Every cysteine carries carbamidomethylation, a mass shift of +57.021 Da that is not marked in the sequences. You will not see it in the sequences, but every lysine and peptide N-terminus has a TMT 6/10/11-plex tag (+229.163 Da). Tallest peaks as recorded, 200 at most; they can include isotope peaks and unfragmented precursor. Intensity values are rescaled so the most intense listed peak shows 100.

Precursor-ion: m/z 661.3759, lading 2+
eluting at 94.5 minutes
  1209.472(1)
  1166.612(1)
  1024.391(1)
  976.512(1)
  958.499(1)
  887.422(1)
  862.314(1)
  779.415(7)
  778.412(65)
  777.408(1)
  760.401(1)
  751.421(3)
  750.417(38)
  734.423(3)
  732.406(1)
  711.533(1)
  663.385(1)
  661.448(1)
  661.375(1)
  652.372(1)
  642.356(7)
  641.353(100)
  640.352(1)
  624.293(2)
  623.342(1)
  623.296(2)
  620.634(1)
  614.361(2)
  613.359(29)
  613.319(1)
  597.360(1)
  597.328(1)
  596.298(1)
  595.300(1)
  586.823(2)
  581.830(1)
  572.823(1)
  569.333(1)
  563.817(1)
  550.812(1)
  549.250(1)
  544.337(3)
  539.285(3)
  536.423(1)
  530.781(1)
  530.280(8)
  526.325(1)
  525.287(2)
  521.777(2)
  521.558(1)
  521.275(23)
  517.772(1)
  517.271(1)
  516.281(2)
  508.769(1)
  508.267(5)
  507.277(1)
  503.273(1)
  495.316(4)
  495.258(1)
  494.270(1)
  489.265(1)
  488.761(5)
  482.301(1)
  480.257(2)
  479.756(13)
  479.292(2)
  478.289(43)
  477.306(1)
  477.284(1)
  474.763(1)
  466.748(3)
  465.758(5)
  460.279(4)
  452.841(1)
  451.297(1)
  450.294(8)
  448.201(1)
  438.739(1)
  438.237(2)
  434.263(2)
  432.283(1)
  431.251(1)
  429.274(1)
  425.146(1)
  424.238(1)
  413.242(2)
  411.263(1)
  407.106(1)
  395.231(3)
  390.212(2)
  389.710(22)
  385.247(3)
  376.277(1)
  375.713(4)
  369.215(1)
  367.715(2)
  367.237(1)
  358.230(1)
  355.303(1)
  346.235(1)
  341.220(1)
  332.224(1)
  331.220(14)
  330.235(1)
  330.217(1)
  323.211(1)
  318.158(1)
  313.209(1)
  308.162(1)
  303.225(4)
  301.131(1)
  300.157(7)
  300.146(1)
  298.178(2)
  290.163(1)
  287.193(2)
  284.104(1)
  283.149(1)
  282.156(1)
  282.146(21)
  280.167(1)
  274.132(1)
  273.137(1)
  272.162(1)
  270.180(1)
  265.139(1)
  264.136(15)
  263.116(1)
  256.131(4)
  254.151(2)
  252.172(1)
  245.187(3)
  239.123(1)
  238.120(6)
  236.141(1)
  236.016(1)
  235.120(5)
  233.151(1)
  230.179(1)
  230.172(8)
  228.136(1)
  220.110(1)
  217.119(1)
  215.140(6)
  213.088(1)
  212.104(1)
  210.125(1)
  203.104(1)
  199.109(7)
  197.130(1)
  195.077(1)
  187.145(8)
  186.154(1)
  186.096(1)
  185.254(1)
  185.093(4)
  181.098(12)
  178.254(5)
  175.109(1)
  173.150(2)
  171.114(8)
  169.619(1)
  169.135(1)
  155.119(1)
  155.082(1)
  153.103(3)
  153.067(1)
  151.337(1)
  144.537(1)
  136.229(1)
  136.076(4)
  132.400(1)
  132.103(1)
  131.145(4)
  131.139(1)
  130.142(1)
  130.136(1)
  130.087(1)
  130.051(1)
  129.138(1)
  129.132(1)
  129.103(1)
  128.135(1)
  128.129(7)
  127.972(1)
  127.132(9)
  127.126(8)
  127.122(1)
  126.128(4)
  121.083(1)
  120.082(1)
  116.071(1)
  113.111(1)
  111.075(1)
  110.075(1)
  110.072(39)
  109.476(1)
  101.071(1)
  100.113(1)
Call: TFYHPTTLL
Reliability: confident
Mods: only the fixed ones
Elemental formula: C61[13C]4H97N12[15N]O16
Precursor error: +6.9 ppm
Matched intensity: 77%
Cleavages seen: 8 of 8
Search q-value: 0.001
Precursor neutral mass: 1320.737 Da
Cleavage: one end was not made by the enzyme
Fragment assignments: [(132.103, "y1"), (245.187, "y2"), (346.235, "y3"), (544.337, "y5"), (331.220, "b1"), (478.289, "b2"), (641.353, "b3"), (778.412, "b4"), (389.710, "b4²⁺"), (438.237, "b5²⁺"), (976.512, "b6"), (488.761, "b6²⁺"), (539.285, "b7²⁺"), (429.274, "y4-H2O"), (526.325, "y5-H2O"), (663.385, "y6-H2O"), (460.279, "b2-H2O"), (623.342, "b3-H2O"), (760.401, "b4-H2O"), (958.499, "b6-H2O"), (479.756, "b6-H2O²⁺"), (530.280, "b7-H2O²⁺"), (586.823, "b8-H2O²⁺"), (303.225, "a1"), (450.294, "a2"), (613.359, "a3"), (750.417, "a4"), (652.372, "parent-H2O²⁺"), (661.375, "parent²⁺"), (171.114, "int(PT-CO)"), (175.109, "int(TT-CO)"), (181.098, "int(PT-H2O)"), (185.093, "int(TT-H2O)"), (187.145, "int(TL-CO)"), (197.130, "int(TL-H2O)"), (199.109, "int(PT)"), (203.104, "int(TT)"), (215.140, "int(TL)"), (235.120, "int(HP)"), (273.137, "int(YH-CO)"), (282.146, "int(PTT-H2O)"), (300.157, "int(PTT)"), (301.131, "int(YH)"), (413.242, "int(PTTL)"), (448.201, "int(FYH)"), (110.072, "Imm-H"), (120.082, "Imm-F"), (136.076, "Imm-Y"), (230.172, "whole tag"), (126.128, "reporter ion"), (127.122, "reporter ion"), (127.126, "reporter ion"), (127.132, "reporter ion"), (128.129, "reporter ion"), (128.135, "reporter ion"), (129.132, "reporter ion"), (129.138, "reporter ion"), (130.136, "reporter ion"), (130.142, "reporter ion"), (131.139, "reporter ion"), (131.145, "reporter ion"), (111.075, "Imm-H isotope"), (186.096, "int(TT-H2O) isotope"), (283.149, "int(PTT-H2O) isotope"), (332.224, "b1 isotope"), (390.212, "b4²⁺ isotope"), (438.739, "b5²⁺ isotope"), (451.297, "a2 isotope"), (479.292, "b2 isotope"), (480.257, "b6-H2O²⁺ isotope"), (489.265, "b6²⁺ isotope"), (530.781, "b7-H2O²⁺ isotope"), (614.361, "a3 isotope"), (642.356, "b3 isotope"), (751.421, "a4 isotope"), (779.415, "b4 isotope")]

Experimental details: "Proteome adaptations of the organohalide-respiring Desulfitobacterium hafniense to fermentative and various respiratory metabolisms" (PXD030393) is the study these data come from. The sample was sourced from Desulfitobacterium hafniense DCB-2. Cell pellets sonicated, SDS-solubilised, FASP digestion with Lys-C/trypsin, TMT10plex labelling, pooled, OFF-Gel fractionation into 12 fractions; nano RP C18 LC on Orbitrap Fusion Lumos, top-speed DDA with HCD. Recorded for this sample: strain: DCB-2; material: cells; extract: OFF-Gel peptide fraction; fraction: 09. Protease for the digest: trypsin. Instrument used: Orbitrap Fusion Lumos. Fragmentation used: HCD.